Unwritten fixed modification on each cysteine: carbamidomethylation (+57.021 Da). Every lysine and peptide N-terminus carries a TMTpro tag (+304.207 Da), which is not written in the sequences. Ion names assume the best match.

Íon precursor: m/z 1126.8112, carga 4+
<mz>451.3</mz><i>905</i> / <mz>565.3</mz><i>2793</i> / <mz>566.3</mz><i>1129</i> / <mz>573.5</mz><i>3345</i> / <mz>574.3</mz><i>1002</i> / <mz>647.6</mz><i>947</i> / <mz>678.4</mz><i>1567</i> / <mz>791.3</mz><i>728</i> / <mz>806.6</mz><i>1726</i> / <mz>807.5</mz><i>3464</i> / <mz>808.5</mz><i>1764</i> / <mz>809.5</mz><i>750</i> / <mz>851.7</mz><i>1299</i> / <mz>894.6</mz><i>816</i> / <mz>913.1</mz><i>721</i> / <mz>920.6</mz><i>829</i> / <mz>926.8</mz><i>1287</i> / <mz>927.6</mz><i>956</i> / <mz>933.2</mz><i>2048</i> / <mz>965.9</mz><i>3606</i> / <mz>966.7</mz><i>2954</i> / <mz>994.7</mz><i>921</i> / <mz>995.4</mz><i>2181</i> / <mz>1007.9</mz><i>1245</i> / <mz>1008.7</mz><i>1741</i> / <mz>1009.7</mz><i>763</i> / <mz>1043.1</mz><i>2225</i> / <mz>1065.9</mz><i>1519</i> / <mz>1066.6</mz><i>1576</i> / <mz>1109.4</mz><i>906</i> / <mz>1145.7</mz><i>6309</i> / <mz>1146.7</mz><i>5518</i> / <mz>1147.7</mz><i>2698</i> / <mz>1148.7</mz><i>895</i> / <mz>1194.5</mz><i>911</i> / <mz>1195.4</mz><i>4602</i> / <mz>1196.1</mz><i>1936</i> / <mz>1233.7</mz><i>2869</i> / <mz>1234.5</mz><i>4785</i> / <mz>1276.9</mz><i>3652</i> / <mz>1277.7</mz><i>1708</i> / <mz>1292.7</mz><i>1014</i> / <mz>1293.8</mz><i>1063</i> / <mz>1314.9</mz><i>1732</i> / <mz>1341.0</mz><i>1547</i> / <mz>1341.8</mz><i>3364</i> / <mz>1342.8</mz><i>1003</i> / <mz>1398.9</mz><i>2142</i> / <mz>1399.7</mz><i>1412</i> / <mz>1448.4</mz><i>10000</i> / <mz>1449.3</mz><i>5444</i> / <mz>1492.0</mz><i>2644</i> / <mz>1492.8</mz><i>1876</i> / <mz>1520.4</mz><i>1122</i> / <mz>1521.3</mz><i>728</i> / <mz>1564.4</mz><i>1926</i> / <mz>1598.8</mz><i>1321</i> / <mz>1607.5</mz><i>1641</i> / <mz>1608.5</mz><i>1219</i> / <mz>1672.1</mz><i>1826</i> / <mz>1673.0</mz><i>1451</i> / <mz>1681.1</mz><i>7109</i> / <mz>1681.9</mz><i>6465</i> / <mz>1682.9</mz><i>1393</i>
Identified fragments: 451.3 y1; 565.3 y2; 678.4 y3; 807.5 y4; 920.6 y5; 1145.7 y7; 573.5 y7^2; 1292.7 y8; 913.1 y14^2; 926.8 b15^2; 1065.9 b17^2; 1194.5 b19^2; 1341.0 b21^2; 566.3 y2 iso1; 808.5 y4 iso1; 1146.7 y7 iso1
Assignment: GTISVGVDATDLFDRYDEEYEDVSGSSFPQIEINK
Confidence in the match: 0.90
Chemical formula: C186[13C]14H305N43[15N]4O70; Precursor error: +1.2 ppm; Explained intensity: 24%; Taxon: Homo sapiens; Neutral mass: 4503.216 Da; Stretches of unproven order: G1-R15, Y16-D17, Y20-E21, D22-S27, P29-Q30

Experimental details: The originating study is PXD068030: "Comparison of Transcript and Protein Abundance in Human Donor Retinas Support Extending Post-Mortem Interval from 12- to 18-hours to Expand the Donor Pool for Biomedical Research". Sample from Homo sapiens. Conditions of this sample: material: retina (macular punch inferior to fovea); mixed in multiplex: post-mortem interval 12 h and 18 h, 7 donors; fraction: high pH fraction 25% acetonitrile. For digestion, trypsin was used. Tandem mass spectra were obtained on Orbitrap Eclipse by means of CID fragmentation. Expect fragment mass errors of up to 0.5 m/z.